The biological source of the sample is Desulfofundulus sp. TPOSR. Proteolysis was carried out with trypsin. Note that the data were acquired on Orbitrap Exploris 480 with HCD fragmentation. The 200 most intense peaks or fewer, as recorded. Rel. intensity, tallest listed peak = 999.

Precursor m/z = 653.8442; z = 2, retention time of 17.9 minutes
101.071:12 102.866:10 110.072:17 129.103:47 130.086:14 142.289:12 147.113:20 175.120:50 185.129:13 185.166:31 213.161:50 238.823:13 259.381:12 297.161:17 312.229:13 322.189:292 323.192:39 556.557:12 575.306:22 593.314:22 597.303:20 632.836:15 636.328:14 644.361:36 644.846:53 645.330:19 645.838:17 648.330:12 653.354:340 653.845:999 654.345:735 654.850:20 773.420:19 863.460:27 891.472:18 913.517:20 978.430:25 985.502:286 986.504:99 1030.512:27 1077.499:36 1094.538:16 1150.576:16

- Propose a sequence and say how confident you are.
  {"IVVAESDRDFR": "99%"}

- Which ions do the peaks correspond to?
  175.12 = y1; 185.17 = a2; 213.16 = b2; 312.23 = b3; 322.19 = y2; 323.19 = y2 isotope; 575.31 = y4-H2O; 593.31 = y4; 597.30 = y10^2+; 644.85 = prec-H2O^2+; 645.33 = prec-NH3^2+; 653.85 = prec^2+; 654.35 = prec^2+ isotope; 654.85 = prec^2+ 2nd isotope; 978.43 = y8-NH3; 985.50 = b9; 986.50 = b9 isotope; 1077.50 = y9-NH3; 1094.54 = y9

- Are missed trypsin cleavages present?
  1 skipped, after R8.

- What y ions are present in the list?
  y1, y2, y4, y9 and y10.

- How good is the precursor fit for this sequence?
  The expected m/z is 653.8411, making the error +4.7 ppm.